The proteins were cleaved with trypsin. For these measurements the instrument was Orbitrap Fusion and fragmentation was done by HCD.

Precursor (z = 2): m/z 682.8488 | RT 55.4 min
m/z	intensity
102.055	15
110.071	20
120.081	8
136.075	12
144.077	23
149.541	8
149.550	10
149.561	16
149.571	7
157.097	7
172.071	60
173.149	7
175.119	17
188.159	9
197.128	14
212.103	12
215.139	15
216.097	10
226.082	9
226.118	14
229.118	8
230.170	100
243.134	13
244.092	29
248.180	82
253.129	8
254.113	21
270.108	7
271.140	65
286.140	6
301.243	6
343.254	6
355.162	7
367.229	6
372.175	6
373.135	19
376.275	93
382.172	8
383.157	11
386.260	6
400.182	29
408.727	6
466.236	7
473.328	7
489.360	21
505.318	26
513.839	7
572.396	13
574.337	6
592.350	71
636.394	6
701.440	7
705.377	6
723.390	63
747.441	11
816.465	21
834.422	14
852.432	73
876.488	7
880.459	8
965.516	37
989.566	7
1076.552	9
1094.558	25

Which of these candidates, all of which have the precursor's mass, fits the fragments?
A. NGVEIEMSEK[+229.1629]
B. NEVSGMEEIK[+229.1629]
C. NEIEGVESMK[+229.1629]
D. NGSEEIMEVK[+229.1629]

A, that is, NGVEIEMSEK[+229.1629]. b and y ions that find a matching peak: 10 for A, 4 for B, 3 for C and 2 for D.

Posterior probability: 0.99
Ions assigned: 102.055 -> imm(E); 144.077 -> a2; 157.097 -> int(GV); 172.071 -> b2; 215.139 -> int(EI-CO); 229.118 -> int(VE); 230.170 -> whole tag; 243.134 -> int(EI); 253.129 -> b3-H2O; 254.113 -> b3-NH3; 271.140 -> b3; 286.140 -> int(GVE); 372.175 -> int(EIE); 376.275 -> y1; 382.172 -> b4-H2O; 383.157 -> b4-NH3; 400.182 -> b4; 505.318 -> y2; 574.337 -> y3-H2O; 592.350 -> y3; 705.377 -> y4-H2O; 723.390 -> y4; 834.422 -> y5-H2O; 852.432 -> y5; 965.516 -> y6; 1076.552 -> y7-H2O; 1094.558 -> y7